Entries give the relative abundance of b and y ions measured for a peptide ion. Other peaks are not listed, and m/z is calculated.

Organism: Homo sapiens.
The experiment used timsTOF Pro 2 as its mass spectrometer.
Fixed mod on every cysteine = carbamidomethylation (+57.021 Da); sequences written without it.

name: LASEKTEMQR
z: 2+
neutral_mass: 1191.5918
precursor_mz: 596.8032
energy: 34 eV
mz_values: [434.218,563.261,664.308,792.403,921.446,1008.478]
intensity_values: [1000,407,432,704,123,580]
annotation: ["y3","y4","y5","y6","y7","y8"]

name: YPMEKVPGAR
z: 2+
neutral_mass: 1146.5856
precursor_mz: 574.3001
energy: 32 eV
mz_values: [400.230,499.299,627.394,756.436,887.477,984.530]
intensity_values: [1000,755,924,642,415,415]
annotation: ["y4","y5","y6","y7","y8","y9"]

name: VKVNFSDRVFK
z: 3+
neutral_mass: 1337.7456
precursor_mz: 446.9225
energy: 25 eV
mz_values: [294.181,327.239,449.743,506.764,523.293,549.351,556.298,620.346,664.378,751.410,898.478,1012.521,1111.589]
intensity_values: [500,672,1000,284,483,405,741,328,672,207,198,198,276]
annotation: ["y2","b3","y7^2","y8^2","b9^2","y4","y9^2","y10^2","y5","y6","y7","y8","y9"]

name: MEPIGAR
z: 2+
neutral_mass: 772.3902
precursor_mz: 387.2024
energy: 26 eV
mz_values: [261.090,303.178,416.262,513.314,642.357]
intensity_values: [1000,718,936,961,590]
annotation: ["b2","y3","y4","y5","y6"]

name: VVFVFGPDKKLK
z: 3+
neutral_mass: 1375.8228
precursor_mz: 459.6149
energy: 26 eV
mz_values: [346.213,364.737,388.292,393.248,466.782,516.316,516.387,589.850,631.414,639.384,728.466,785.488,932.556,1031.625]
intensity_values: [98,382,1000,569,765,539,304,716,529,235,216,726,265,245]
annotation: ["b3","y6^2","y3","y7^2","y8^2","y9^2","y4","y10^2","y5","y11^2","y6","y7","y8","y9"]

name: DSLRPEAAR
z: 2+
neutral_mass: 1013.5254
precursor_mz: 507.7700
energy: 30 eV
mz_values: [316.150,446.236,472.251,543.289,698.347,769.384,840.421]
intensity_values: [67,208,77,1000,169,38,144]
annotation: ["b3","y4","b4","y5","b6","b7","b8"]